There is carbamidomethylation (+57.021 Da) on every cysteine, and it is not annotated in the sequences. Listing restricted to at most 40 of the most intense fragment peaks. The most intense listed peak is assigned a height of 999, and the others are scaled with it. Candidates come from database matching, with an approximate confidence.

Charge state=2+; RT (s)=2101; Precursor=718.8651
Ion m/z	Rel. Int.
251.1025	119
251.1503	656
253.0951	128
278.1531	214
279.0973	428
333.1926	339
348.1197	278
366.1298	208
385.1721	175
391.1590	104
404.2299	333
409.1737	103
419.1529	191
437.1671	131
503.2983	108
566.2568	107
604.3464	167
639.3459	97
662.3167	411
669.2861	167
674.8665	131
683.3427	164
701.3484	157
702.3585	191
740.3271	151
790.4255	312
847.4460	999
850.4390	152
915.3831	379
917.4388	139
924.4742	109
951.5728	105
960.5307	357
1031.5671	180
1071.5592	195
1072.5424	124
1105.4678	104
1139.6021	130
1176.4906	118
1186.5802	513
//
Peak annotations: 278.1531 -> y2, 683.3427 -> y5, 924.4742 -> y7, 1071.5592 -> y8, 1186.5802 -> y9, 662.3167 -> y10++, 251.1503 -> b2, 917.4388 -> b7
Candidate peptides:
  LHDFLQYLEMK [very high]
Theoretical neutral mass: 1435.7170 Da; Precursor mass error: -0.9 ppm; Residues the ladder does not order: L5-Q6, L8-E9, M10-K11
Probable co-eluting peptide: YDSAPATDGSGTALGWTVAWK (3+, m/z 718.67): 279.0973 -> b2, 333.1926 -> y2, 366.1298 -> b3, 404.2299 -> y3, 437.1671 -> b4, 503.2983 -> y4, 604.3464 -> y5, 790.4255 -> y6, 847.4460 -> y7, 960.5307 -> y8, 1031.5671 -> y9

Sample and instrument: Taxon: Myxococcus xanthus. Cells with biotin 100 µM and cephalexin 35 µg/ml for 4 h; RIPA lysis, streptavidin bead enrichment, on-bead trypsin digest, C18 desalting; nanoLC C18 40 min gradient, Orbitrap Exploris 480, data-dependent acquisition. Recorded for this sample: material: cells; treatment: biotin 100 µM and cephalexin 35 µg/ml; time: 4 h; medium: 1% CTT liquid medium; extract: streptavidin enrichment of biotinylated proteins, on-bead tryptic digest. Proteolysis: trypsin. Fragmentation: HCD; instrument: Orbitrap Exploris 480.